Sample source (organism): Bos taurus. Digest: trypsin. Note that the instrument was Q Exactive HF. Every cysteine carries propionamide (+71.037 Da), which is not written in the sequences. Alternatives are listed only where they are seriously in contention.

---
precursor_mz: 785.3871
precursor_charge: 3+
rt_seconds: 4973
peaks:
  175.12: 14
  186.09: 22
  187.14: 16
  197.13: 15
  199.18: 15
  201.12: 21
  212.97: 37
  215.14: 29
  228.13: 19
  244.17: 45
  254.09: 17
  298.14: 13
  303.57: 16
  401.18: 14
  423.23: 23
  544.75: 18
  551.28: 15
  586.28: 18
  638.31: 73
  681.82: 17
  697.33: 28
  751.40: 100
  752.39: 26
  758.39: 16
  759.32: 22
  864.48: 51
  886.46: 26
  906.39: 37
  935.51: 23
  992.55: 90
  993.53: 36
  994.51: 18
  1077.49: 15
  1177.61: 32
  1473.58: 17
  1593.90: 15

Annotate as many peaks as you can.
423.23	y3
551.28	y4
638.31	y5
751.40	y6
864.48	y7
935.51	y8
992.55	y9
1177.61	y11
215.14	b2
759.32	b7
906.39	b8
197.13	b2-H2O
187.14	a2
186.09	internal AN
201.12	internal LS

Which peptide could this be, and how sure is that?
LTADDENFLSANAGAILSQFEK 0.99

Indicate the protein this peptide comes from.
Protein LZIC (LZIC, Q3SZ96), residues 142 to 163.

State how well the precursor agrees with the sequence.
theoretical_mz=785.3885; error=-1.8 ppm.

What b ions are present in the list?
b2, b7 and b8.